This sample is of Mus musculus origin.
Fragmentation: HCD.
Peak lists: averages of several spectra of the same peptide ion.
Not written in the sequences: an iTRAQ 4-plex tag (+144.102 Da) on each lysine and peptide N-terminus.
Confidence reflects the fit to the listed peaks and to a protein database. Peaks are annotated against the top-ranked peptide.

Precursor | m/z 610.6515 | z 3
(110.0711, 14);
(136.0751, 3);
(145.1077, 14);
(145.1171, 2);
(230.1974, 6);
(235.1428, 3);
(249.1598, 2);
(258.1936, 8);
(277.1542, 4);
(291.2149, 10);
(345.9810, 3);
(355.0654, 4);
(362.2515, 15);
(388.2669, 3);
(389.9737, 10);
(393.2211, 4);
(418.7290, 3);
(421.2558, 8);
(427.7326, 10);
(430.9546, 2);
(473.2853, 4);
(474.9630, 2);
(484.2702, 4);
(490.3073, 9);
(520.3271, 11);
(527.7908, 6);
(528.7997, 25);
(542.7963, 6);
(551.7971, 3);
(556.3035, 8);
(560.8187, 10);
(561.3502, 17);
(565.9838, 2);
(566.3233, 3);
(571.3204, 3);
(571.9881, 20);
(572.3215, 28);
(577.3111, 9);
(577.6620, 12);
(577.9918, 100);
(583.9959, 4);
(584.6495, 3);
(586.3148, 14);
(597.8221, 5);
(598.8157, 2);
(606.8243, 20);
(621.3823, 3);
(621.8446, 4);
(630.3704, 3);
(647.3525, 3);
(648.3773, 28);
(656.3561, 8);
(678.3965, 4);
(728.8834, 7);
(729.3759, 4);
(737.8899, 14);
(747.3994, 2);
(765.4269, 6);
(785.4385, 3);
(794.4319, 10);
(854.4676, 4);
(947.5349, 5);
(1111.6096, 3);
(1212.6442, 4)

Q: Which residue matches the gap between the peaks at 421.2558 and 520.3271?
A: Measured gap 99.0713 versus residue mass 99.0684: a match to valine (V).

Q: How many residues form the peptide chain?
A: Its length is 14 residues.

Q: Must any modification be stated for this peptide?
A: Yes: phosphorylation on S8.

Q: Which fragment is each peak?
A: [(110.0711, "immonium H"), (136.0751, "immonium Y"), (145.1077, "intact tag"), (230.1974, "a1"), (258.1936, "b1"), (291.2149, "y1"), (362.2515, "y2"), (393.2211, "y6^2"), (421.2558, "b2"), (427.7326, "y7-H3PO4^2"), (473.2853, "y3-NH3"), (484.2702, "y8-H3PO4^2"), (490.3073, "y3"), (520.3271, "b3"), (527.7908, "y9-H3PO4^2"), (542.7963, "b9-H3PO4^2"), (556.3035, "y10-H3PO4^2"), (561.3502, "y4"), (577.9918, "p-H3PO4^3"), (586.3148, "b10-H3PO4^2"), (606.8243, "y11-H3PO4^2"), (621.3823, "b4"), (621.8446, "b11-H3PO4^2"), (630.3704, "y5-H2O"), (648.3773, "y5"), (656.3561, "y12-H3PO4^2"), (678.3965, "b5"), (737.8899, "y13-H3PO4^2"), (765.4269, "b6"), (785.4385, "y6"), (854.4676, "y7-H3PO4"), (947.5349, "b8-H3PO4"), (1111.6096, "y10-H3PO4"), (1212.6442, "y11-H3PO4")]

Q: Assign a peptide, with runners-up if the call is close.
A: IYVTGSLS[Phospho]HSAQAK [0.99]

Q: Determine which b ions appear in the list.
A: b1, b2, b3, b4, b5 and b6.

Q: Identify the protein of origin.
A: Vitronectin (Vtn, P29788), residues 353 to 366.